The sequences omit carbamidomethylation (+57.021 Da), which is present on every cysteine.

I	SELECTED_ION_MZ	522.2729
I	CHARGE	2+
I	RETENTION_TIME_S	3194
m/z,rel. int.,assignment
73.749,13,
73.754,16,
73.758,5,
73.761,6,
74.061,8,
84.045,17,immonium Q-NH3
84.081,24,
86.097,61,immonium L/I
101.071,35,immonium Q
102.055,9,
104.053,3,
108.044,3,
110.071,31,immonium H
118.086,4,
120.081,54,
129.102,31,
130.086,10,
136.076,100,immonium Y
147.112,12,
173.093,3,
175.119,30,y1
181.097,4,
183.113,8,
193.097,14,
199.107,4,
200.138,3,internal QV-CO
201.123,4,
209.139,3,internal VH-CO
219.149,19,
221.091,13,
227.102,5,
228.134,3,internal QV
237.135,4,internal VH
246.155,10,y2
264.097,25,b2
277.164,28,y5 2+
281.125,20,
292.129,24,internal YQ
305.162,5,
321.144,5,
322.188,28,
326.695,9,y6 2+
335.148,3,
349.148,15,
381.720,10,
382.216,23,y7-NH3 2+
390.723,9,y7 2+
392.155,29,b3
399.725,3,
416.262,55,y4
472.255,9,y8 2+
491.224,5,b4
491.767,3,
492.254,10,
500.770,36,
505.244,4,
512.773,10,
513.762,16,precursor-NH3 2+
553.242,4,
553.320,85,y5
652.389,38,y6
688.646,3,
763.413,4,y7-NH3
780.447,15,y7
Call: [Carbamyl]-GYQVHGIAR (85%)
Elemental formula: C45H70N16O13 | Theoretical neutral mass: 1042.5308 Da | Explained intensity: 61% | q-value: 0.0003 | Observed mass: 1042.531 Da

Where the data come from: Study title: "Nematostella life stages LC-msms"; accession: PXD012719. The sample originates from Nematostella vectensis. The protease here was trypsin. Fragment spectra were generated by HCD and measured on Q Exactive.